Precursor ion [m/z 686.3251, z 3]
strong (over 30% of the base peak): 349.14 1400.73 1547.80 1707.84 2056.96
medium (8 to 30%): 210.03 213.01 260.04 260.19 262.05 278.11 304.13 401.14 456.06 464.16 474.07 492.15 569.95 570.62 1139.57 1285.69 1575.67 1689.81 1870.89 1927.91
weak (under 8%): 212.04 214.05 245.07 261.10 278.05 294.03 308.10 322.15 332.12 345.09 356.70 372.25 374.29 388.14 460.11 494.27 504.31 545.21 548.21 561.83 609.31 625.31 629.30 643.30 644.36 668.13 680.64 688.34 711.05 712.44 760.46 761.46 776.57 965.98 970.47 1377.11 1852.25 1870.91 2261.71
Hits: {"EGYC(+57.02)FDYDTYKELIIK": 0.99}
Molecular formula: C95H137N19O30S | Calculated mass: 2055.9499 Da | Precursor mass error: +1.7 ppm | Intensity explained: 55% | Backbone bonds with an ion: 10 of 15 | Observed mass: 2055.953 Da | Stretches of unproven order: T9-Y10, K11-I14, I15-K16
Matched peaks: 260.19 = y2, 372.25 = y6²⁺, 504.31 = y8²⁺, 561.83 = y9²⁺, 1285.69 = y10, 1400.73 = y11, 1547.80 = y12, 1707.84 = y13, 569.95 = y13³⁺, 1870.89 = y14, 1927.91 = y15, 1689.81 = y13-H2O, 332.12 = b3-H2O, 492.15 = b4-H2O, 680.64 = prec-NH3³⁺, 2056.96 = prec, 308.10 = int. C(+57.02)F

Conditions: Origin (species): Saccharomyces cerevisiae. Experimental condition: material: mitochondria. The digestion used trypsin. Data were collected on impact II. The software merged each recognised isotope cluster into one peak at charge 1.